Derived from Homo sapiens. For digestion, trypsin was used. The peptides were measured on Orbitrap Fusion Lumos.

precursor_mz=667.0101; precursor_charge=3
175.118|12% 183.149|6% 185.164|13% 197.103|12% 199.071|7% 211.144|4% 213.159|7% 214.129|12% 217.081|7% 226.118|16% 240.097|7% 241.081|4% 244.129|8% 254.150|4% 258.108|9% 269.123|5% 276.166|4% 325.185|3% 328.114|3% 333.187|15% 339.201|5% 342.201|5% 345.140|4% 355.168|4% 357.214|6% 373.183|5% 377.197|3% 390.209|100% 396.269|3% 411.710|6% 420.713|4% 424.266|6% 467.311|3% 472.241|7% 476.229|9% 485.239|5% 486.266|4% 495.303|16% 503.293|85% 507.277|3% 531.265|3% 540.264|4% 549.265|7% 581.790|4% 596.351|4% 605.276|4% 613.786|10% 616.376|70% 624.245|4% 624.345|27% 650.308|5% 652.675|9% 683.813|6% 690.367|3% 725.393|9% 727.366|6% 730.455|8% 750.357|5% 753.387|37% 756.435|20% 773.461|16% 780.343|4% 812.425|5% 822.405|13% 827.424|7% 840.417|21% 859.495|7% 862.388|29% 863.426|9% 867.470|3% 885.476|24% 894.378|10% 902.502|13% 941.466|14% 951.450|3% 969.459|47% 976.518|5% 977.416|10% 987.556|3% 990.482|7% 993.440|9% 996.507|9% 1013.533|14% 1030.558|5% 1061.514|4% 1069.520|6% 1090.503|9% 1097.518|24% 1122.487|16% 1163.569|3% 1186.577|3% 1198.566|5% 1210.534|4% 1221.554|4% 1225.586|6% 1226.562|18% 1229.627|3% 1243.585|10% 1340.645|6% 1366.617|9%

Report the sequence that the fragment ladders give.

The uncharged mass of the precursor at m/z 667.0101 (3+) is 1998.008 Da.

Stepping through the y ions from the C-terminus, beginning from water plus a proton (19.018):
y1 175.118: +156.100 = R
y2 276.166: +101.048 = T
y3 333.187: +57.021 = G
y4 390.209: +57.022 = G
y5 503.293: +113.084 = L/I
y6 616.376: +113.083 = L/I
y7 773.461: +157.085 = R(+0.98)
y8 902.502: +129.041 = E
y9 1030.558: +128.056 = Q
From: last y ion; to: whole peptide (MH+); difference: 968.46 = a stretch that the mass alone does not identify

Here is the b series, read from the N-terminus and starting from a proton (1.007):
b2 214.129: +213.122 = perhaps G + R, or N + V (order unknown)
b4 424.266: +210.137 = perhaps L/I + P (order unknown)
b5 495.303: +71.037 = A
b6 624.345: +129.042 = E
b7 753.387: +129.042 = E
b8 840.417: +87.030 = S
b9 969.459: +129.042 = E
b10 1097.518: +128.059 = Q
b11 1226.562: +129.044 = E

So far the sequence reads [213.122 Da][210.137 Da]AEESEQER[Deamidated]LLGGTR, with masses in place of the unread parts. Any L could be I.

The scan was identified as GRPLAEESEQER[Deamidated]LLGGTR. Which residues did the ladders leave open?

- GR: calculated 213.123, observed 213.122
- PL: calculated 210.137, observed 210.137
Peptide mass: 1998.013 Da (calculated).

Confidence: fairly confident, 90%
Fragment annotation:
175.118 → y1
183.149 → int. PL-CO
197.103 → b2-NH3
199.071 → int. ES-H2O
211.144 → int. PL
214.129 → b2
217.081 → int. ES
240.097 → int. EQ-H2O
258.108 → int. EQ
276.166 → y2
333.187 → y3
345.140 → int. SEQ
373.183 → y4-NH3
377.197 → b7 2+
390.209 → y4
396.269 → a4
411.710 → b8-H2O 2+
420.713 → b8 2+
424.266 → b4
467.311 → a5
476.229 → b9-H2O 2+
485.239 → b9 2+
486.266 → y5-NH3
495.303 → b5
503.293 → y5
540.264 → int. PLAEE
549.265 → b10 2+
596.351 → a6
605.276 → b11-NH3 2+
613.786 → b11 2+
616.376 → y6
624.345 → b6
683.813 → b12-NH3 2+
725.393 → a7
753.387 → b7
756.435 → y7-NH3
773.461 → y7
812.425 → a8
822.405 → b8-H2O
840.417 → b8
885.476 → y8-NH3
902.502 → y8
941.466 → a9
951.450 → b9-H2O
969.459 → b9
1013.533 → y9-NH3
1030.558 → y9
1069.520 → a10
1097.518 → b10
1198.566 → a11
1226.562 → b11
1366.617 → b12-NH3